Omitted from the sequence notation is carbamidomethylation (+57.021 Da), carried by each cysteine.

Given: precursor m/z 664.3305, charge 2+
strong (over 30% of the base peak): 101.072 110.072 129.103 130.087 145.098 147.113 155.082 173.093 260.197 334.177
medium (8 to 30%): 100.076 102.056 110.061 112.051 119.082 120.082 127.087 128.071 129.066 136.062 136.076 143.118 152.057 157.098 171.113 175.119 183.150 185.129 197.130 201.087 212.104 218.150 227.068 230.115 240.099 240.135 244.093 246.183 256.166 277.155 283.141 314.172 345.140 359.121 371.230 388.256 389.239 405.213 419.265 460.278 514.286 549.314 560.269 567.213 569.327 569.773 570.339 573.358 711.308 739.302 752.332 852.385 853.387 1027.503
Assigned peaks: 101.072 is imm(Q), 102.056 is imm(E), 110.072 is imm(H), 129.103 is y1-H2O, 130.087 is y1-NH3, 145.098 is a2, 147.113 is y1, 155.082 is b2-H2O, 173.093 is b2, 260.197 is y2, 283.141 is b3-H2O, 314.172 is internal LAE, 345.140 is internal TQD, 359.121 is internal QDD, 371.230 is y3-H2O, 389.239 is y3, 460.278 is y4, 569.773 is y10-NH3 2+, 573.358 is y5, 1027.503 is y9
Likeliest peptide: ATQDDAH[+15.9949]LAELK
ID confidence: 0.70

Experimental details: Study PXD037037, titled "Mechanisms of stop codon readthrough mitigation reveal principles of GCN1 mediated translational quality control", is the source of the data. The study covers Caenorhabditis elegans and Homo sapiens. The digest was prepared with trypsin. Recorded with HCD fragmentation (instrument: Q Exactive HF).